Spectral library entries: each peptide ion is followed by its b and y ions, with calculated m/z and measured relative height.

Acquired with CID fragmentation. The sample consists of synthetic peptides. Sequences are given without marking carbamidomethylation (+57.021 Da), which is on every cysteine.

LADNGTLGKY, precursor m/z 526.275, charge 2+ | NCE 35
182.081 (rel. int. 20) y1
185.128 (rel. int. 20) b2
300.155 (rel. int. 9) b3
310.176 (rel. int. 9) y2
367.198 (rel. int. 41) y3
414.198 (rel. int. 9) b4
434.214 (rel. int. 2) y8++
435.738 (rel. int. 13) b9++
469.733 (rel. int. 6) y9++
471.220 (rel. int. 2) b5
480.282 (rel. int. 21) y4
572.267 (rel. int. 7) b6
581.329 (rel. int. 8) y5
638.351 (rel. int. 19) y6
685.352 (rel. int. 15) b7
742.373 (rel. int. 9) b8
752.394 (rel. int. 16) y7
867.421 (rel. int. 100) y8
870.468 (rel. int. 47) b9
938.458 (rel. int. 16) y9

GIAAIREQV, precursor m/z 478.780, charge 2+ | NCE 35
171.113 (rel. int. 36) b2
242.150 (rel. int. 52) b3
246.145 (rel. int. 5) y2
266.148 (rel. int. 1) y4++
291.690 (rel. int. 1) b6++
313.187 (rel. int. 61) b4
322.690 (rel. int. 1) y5++
356.211 (rel. int. 1) b7++
358.208 (rel. int. 7) y6++
375.187 (rel. int. 12) y3
393.727 (rel. int. 59) y7++
420.240 (rel. int. 92) b8++
426.271 (rel. int. 49) b5
531.289 (rel. int. 83) y4
582.372 (rel. int. 26) b6
644.373 (rel. int. 100) y5
711.415 (rel. int. 15) b7
715.410 (rel. int. 62) y6
786.447 (rel. int. 93) y7
839.473 (rel. int. 22) b8
899.531 (rel. int. 1) y8

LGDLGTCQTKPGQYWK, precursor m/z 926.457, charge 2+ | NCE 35
286.140 (rel. int. 2) b3
333.192 (rel. int. 4) y2
399.224 (rel. int. 1) b4
456.245 (rel. int. 1) b5
496.255 (rel. int. 7) y3
504.269 (rel. int. 1) y8++
557.293 (rel. int. 2) b6
568.298 (rel. int. 2) y9++
586.292 (rel. int. 2) b11++
624.314 (rel. int. 2) y4
648.314 (rel. int. 3) y10++
678.832 (rel. int. 1) b13++
681.336 (rel. int. 5) y5
698.838 (rel. int. 11) y11++
717.324 (rel. int. 3) b7
727.348 (rel. int. 18) y12++
760.364 (rel. int. 8) b14++
778.388 (rel. int. 100) y6
783.890 (rel. int. 79) y13++
841.404 (rel. int. 14) y14++
845.382 (rel. int. 7) b8
853.404 (rel. int. 5) b15++
869.914 (rel. int. 7) y15++
906.483 (rel. int. 16) y7
946.430 (rel. int. 9) b9
1007.531 (rel. int. 15) y8
1074.525 (rel. int. 26) b10
1135.589 (rel. int. 7) y9
1171.578 (rel. int. 2) b11
1228.599 (rel. int. 1) b12
1295.620 (rel. int. 13) y10
1356.658 (rel. int. 7) b13
1396.668 (rel. int. 5) y11
1453.689 (rel. int. 10) y12
1519.721 (rel. int. 8) b14
1566.773 (rel. int. 1) y13
1681.800 (rel. int. 1) y14
1705.800 (rel. int. 3) b15
1738.822 (rel. int. 1) y15

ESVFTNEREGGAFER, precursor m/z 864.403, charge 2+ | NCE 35
304.162 (rel. int. 2) y2
316.150 (rel. int. 2) b3
383.180 (rel. int. 1) y7++
451.230 (rel. int. 4) y3
461.230 (rel. int. 19) y8++
463.219 (rel. int. 1) b4
482.230 (rel. int. 1) b8++
522.267 (rel. int. 4) y4
525.752 (rel. int. 5) y9++
564.266 (rel. int. 1) b5
575.262 (rel. int. 1) b10++
579.289 (rel. int. 5) y5
582.773 (rel. int. 5) y10++
633.297 (rel. int. 3) y11++
636.310 (rel. int. 41) y6
639.291 (rel. int. 1) b12++
678.309 (rel. int. 2) b6
706.831 (rel. int. 10) y12++
756.365 (rel. int. 7) y13++
765.353 (rel. int. 23) y7
777.347 (rel. int. 2) b14++
799.882 (rel. int. 100) y14++
807.352 (rel. int. 2) b7
921.454 (rel. int. 14) y8
963.453 (rel. int. 11) b8
1050.496 (rel. int. 2) y9
1092.496 (rel. int. 28) b9
1149.517 (rel. int. 3) b10
1164.539 (rel. int. 1) y10
1206.539 (rel. int. 6) b11
1265.587 (rel. int. 1) y11
1277.576 (rel. int. 4) b12
1412.655 (rel. int. 1) y12
1424.644 (rel. int. 5) b13
1511.724 (rel. int. 1) y13
1553.687 (rel. int. 29) b14

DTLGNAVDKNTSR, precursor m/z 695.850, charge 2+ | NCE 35
217.082 (rel. int. 2) b2
262.151 (rel. int. 3) y2
330.166 (rel. int. 1) b3
363.199 (rel. int. 5) y3
387.187 (rel. int. 4) b4
410.220 (rel. int. 2) y7++
445.738 (rel. int. 2) y8++
477.242 (rel. int. 20) y4
501.230 (rel. int. 3) b5
502.760 (rel. int. 8) y9++
531.270 (rel. int. 43) y10++
572.267 (rel. int. 16) b6
587.812 (rel. int. 48) y11++
605.337 (rel. int. 84) y5
638.336 (rel. int. 100) y12++
671.336 (rel. int. 8) b7
720.363 (rel. int. 48) y6
786.363 (rel. int. 14) b8
819.432 (rel. int. 41) y7
890.469 (rel. int. 30) y8
914.458 (rel. int. 1) b9
1004.512 (rel. int. 15) y9
1028.501 (rel. int. 4) b10
1061.533 (rel. int. 31) y10
1129.548 (rel. int. 3) b11
1174.617 (rel. int. 3) y11
1216.580 (rel. int. 3) b12

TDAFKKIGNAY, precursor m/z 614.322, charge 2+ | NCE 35
182.081 (rel. int. 2) y1
217.082 (rel. int. 21) b2
253.118 (rel. int. 5) y2
282.145 (rel. int. 1) b5++
288.119 (rel. int. 23) b3
333.184 (rel. int. 1) y6++
346.192 (rel. int. 1) b6++
367.161 (rel. int. 1) y3
397.232 (rel. int. 5) y7++
424.183 (rel. int. 5) y4
431.245 (rel. int. 1) b8++
435.187 (rel. int. 7) b4
470.766 (rel. int. 14) y8++
488.267 (rel. int. 5) b9++
506.285 (rel. int. 100) y9++
523.785 (rel. int. 7) b10++
537.267 (rel. int. 5) y5
563.798 (rel. int. 13) y10++
665.362 (rel. int. 36) y6
691.377 (rel. int. 6) b6
793.457 (rel. int. 35) y7
804.461 (rel. int. 13) b7
861.483 (rel. int. 3) b8
940.525 (rel. int. 16) y8
975.526 (rel. int. 2) b9
1011.562 (rel. int. 7) y9
1046.563 (rel. int. 1) b10
1126.589 (rel. int. 1) y10

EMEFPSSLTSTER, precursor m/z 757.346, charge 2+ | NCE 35
261.090 (rel. int. 2) b2
304.162 (rel. int. 1) y2
353.690 (rel. int. 1) y6++
390.133 (rel. int. 7) b3
397.206 (rel. int. 1) y7++
405.209 (rel. int. 2) y3
489.249 (rel. int. 12) y9++
492.241 (rel. int. 8) y4
537.201 (rel. int. 9) b4
562.783 (rel. int. 11) y10++
593.289 (rel. int. 15) y5
627.304 (rel. int. 5) y11++
634.254 (rel. int. 2) b5
692.824 (rel. int. 3) y12++
706.373 (rel. int. 9) y6
721.286 (rel. int. 6) b6
793.405 (rel. int. 5) y7
808.318 (rel. int. 1) b7
880.437 (rel. int. 6) y8
921.402 (rel. int. 5) b8
977.490 (rel. int. 100) y9
1022.450 (rel. int. 3) b9
1109.482 (rel. int. 1) b10
1124.558 (rel. int. 13) y10
1210.530 (rel. int. 1) b11
1253.601 (rel. int. 5) y11
1339.572 (rel. int. 1) b12
1384.641 (rel. int. 1) y12

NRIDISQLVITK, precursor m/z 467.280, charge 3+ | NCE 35
147.113 (rel. int. 7) y1
181.126 (rel. int. 2) y3++
248.160 (rel. int. 21) y2
250.135 (rel. int. 2) b4++
271.151 (rel. int. 3) b2
287.202 (rel. int. 11) y5++
306.677 (rel. int. 13) b5++
350.193 (rel. int. 56) b6++
351.231 (rel. int. 32) y6++
361.245 (rel. int. 56) y3
384.235 (rel. int. 5) b3
394.747 (rel. int. 72) y7++
414.222 (rel. int. 62) b7++
451.289 (rel. int. 21) y8++
460.313 (rel. int. 88) y4
470.764 (rel. int. 4) b8++
499.262 (rel. int. 38) b4
508.803 (rel. int. 5) y9++
520.298 (rel. int. 43) b9++
565.345 (rel. int. 8) y10++
573.397 (rel. int. 100) y5
576.840 (rel. int. 35) b10++
612.346 (rel. int. 68) b5
627.364 (rel. int. 25) b11++
643.396 (rel. int. 2) y11++
699.378 (rel. int. 17) b6
701.456 (rel. int. 54) y6
788.488 (rel. int. 22) y7
827.437 (rel. int. 26) b7
940.521 (rel. int. 4) b8
1039.589 (rel. int. 1) b9

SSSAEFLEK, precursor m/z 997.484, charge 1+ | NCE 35
333.140 (rel. int. 1) b4
389.239 (rel. int. 35) y3
462.183 (rel. int. 9) b5
536.308 (rel. int. 100) y4
609.251 (rel. int. 23) b6
665.350 (rel. int. 28) y5
722.336 (rel. int. 31) b7
736.388 (rel. int. 20) y6
823.420 (rel. int. 35) y7
851.378 (rel. int. 28) b8
910.452 (rel. int. 4) y8

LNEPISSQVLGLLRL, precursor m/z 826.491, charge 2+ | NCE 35
288.203 (rel. int. 13) y2
357.177 (rel. int. 12) b3
392.276 (rel. int. 1) y7++
401.287 (rel. int. 19) y3
454.230 (rel. int. 2) b4
456.305 (rel. int. 1) y8++
514.371 (rel. int. 10) y4
543.338 (rel. int. 2) y10++
567.314 (rel. int. 8) b5
571.393 (rel. int. 53) y5
599.880 (rel. int. 1) y11++
648.406 (rel. int. 100) y12++
654.346 (rel. int. 6) b6
684.477 (rel. int. 37) y6
712.927 (rel. int. 28) y13++
741.378 (rel. int. 6) b7
760.943 (rel. int. 44) b14++
769.949 (rel. int. 4) y14++
783.545 (rel. int. 23) y7
869.436 (rel. int. 7) b8
911.604 (rel. int. 17) y8
968.505 (rel. int. 14) b9
998.636 (rel. int. 24) y9
1081.589 (rel. int. 18) b10
1085.668 (rel. int. 36) y10
1138.610 (rel. int. 5) b11
1198.752 (rel. int. 6) y11
1251.694 (rel. int. 13) b12
1295.805 (rel. int. 57) y12
1364.778 (rel. int. 10) b13
1424.847 (rel. int. 4) y13
1520.880 (rel. int. 1) b14
1538.890 (rel. int. 1) y14

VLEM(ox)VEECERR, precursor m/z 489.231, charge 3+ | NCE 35
166.114 (rel. int. 1) y2++
175.119 (rel. int. 1) y1
213.160 (rel. int. 15) b2
230.635 (rel. int. 1) y3++
310.650 (rel. int. 1) y4++
331.220 (rel. int. 1) y2
342.202 (rel. int. 2) b3
375.172 (rel. int. 4) y5++
439.693 (rel. int. 5) y6++
460.263 (rel. int. 1) y3
562.745 (rel. int. 16) y8++
588.306 (rel. int. 1) b5
627.266 (rel. int. 100) y9++
646.286 (rel. int. 1) b10++
683.808 (rel. int. 25) y10++
717.349 (rel. int. 1) b6
749.336 (rel. int. 1) y5
846.391 (rel. int. 1) b7
878.378 (rel. int. 1) y6
1135.465 (rel. int. 1) b9